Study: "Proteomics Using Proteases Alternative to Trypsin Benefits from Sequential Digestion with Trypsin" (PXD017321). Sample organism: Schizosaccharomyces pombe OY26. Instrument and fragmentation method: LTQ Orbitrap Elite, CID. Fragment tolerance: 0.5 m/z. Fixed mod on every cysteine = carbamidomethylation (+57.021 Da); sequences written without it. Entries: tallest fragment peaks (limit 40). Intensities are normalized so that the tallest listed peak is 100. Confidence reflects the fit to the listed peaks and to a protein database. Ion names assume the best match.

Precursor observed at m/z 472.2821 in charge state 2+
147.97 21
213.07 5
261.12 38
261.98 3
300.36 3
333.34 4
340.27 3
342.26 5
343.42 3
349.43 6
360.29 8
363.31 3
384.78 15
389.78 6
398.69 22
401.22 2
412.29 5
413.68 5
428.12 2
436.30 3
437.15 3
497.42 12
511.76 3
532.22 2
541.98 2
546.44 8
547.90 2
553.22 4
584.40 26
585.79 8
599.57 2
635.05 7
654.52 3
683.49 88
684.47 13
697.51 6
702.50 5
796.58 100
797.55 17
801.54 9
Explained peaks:
mz,ion
147.97,y1 +E
261.12,y2 +L
360.29,y3 +V
546.44,y5 +VS
702.50,y6 +R
801.54,y7 +V
497.42,b5
584.40,b6 +S
683.49,b7 +V
796.58,b8 +L
797.55,b8 M+1
ID: AAVRVSVLE (0.99)
Modified residues: none; Formula: C41H74N12O13; Backbone bonds with an ion: 7 of 8; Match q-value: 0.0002; Organism: Schizosaccharomyces pombe; Observed mass: 942.550 Da; Residues the ladder does not order: none